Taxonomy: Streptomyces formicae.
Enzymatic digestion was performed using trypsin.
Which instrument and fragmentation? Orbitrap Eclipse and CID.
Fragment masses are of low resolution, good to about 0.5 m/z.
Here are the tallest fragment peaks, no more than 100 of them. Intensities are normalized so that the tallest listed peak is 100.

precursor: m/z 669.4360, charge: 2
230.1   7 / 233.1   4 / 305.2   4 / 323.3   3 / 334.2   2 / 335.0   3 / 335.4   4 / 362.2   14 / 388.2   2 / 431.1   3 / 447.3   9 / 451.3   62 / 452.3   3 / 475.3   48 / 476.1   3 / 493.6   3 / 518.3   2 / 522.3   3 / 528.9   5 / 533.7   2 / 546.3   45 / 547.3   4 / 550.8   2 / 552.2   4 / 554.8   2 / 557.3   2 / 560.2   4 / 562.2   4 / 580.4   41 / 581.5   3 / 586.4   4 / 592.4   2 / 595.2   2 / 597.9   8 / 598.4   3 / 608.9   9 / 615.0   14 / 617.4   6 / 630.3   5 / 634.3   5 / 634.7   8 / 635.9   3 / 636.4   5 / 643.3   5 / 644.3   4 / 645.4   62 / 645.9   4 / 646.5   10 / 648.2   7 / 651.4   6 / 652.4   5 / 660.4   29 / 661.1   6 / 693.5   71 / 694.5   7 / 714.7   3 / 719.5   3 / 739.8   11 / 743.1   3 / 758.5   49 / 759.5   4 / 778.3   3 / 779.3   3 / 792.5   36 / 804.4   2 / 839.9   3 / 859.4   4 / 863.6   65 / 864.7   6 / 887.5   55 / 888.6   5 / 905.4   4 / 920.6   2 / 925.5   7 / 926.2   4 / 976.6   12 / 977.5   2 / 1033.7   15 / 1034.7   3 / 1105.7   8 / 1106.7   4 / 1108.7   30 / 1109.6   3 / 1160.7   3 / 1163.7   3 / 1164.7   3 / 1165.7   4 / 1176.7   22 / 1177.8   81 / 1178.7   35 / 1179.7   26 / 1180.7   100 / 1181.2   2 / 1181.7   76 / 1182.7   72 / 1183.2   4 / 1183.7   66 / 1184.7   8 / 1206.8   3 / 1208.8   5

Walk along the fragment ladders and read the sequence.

With a charge of 2+, the precursor at m/z 669.4360 amounts to 1336.857 Da as a neutral molecule.

y ions in order from the C-terminus, measured from water plus a proton (19.018):
y1 451.3: +432.3 = K(+304.21)
y2 580.4: +129.1 = E
y3 693.5: +113.1 = L/I
y4 792.5: +99.0 = V
y5 863.6: +71.1 = A
y6 976.6: +113.0 = L/I
Beyond the last y ion, up to the whole peptide (MH+): 361.3 = G with the terminal +304.21

b series, N-terminal residue first, counted from a proton (1.007):
b1 362.2: +361.2 = G with the terminal +304.21
b2 475.3: +113.1 = L/I
b3 546.3: +71.0 = A
b4 645.4: +99.1 = V
b5 758.5: +113.1 = L/I
b6 887.5: +129.0 = E
Mass difference, last b ion to MH+ minus H2O: 432.4 = K(+304.21)

Peptide matched to the spectrum: [TMTpro]-GIAVLEK[TMTpro], computed mass 1336.858 Da. The mass differences alone cannot distinguish L from I.

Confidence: very strong, 99%
Ions assigned:
| m/z | ion |
|---|---|
| 693.5 | y3 |
| 863.6 | y5 |
| 645.4 | b4 |
| 451.3 | y1 |
| 887.5 | b6 |
| 758.5 | b5 |
| 475.3 | b2 |
| 546.3 | b3 |
| 580.4 | y2 |
| 792.5 | y4 |
| 660.4 | parent-18^2+ |
| 362.2 | b1 |
| 976.6 | y6 |
| 447.3 | a2 |
| 694.5 | y3 isotope |
| 864.7 | y5 isotope |
| 888.6 | b6 isotope |
| 759.5 | b5 isotope |
| 547.3 | b3 isotope |
| 581.5 | y2 isotope |
| 452.3 | y1 isotope |
| 518.3 | a3 |
| 334.2 | a1 |
| 977.5 | y6 isotope |